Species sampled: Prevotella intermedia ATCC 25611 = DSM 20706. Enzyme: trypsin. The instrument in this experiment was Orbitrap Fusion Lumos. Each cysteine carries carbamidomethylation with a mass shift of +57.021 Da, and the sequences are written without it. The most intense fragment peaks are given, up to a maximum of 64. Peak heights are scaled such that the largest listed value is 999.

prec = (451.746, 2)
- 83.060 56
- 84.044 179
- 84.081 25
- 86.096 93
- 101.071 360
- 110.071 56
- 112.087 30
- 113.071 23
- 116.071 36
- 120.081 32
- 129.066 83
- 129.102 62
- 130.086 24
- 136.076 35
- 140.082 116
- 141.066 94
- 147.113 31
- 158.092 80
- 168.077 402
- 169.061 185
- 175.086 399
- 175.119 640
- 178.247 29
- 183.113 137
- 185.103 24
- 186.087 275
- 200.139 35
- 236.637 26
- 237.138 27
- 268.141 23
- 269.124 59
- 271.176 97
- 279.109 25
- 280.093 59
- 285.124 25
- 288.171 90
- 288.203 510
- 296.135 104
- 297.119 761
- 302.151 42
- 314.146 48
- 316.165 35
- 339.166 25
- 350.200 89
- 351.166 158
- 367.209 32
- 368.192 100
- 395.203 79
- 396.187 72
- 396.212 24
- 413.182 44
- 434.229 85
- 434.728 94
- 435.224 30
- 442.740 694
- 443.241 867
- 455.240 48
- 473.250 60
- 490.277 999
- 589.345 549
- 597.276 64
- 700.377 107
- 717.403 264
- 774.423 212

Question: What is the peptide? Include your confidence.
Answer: QGQVW(ox)IR [fairly high, 90%]

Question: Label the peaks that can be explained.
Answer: 490.277 is y3, 297.119 is b3-NH3, 442.740 is prec-H2O^2, 175.119 is y1, 589.345 is y4, 288.203 is y2, 168.077 is b2-H2O, 101.071 is a1, 186.087 is b2, 717.403 is y5, 774.423 is y6, 169.061 is b2-NH3, 84.044 is Imm-Q-NH3, 700.377 is y5-NH3, 296.135 is b3-H2O, 271.176 is y2-NH3, 86.096 is Imm-L/I, 288.171 is int(W(ox)I-CO), 158.092 is a2, 395.203 is b4-H2O, 396.187 is b4-NH3, 597.276 is b5-H2O, 473.250 is y3-NH3, 314.146 is b3, 302.151 is int(VW(ox)), 316.165 is int(W(ox)I), 112.087 is Imm-R-NH3

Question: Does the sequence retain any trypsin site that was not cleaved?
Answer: No missed cleavages.

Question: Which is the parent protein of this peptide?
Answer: Large ribosomal subunit protein uL16 (rplP, A0A0H5B2S9), residues 62 to 68.

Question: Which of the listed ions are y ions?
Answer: y1, y2, y3, y4, y5 and y6.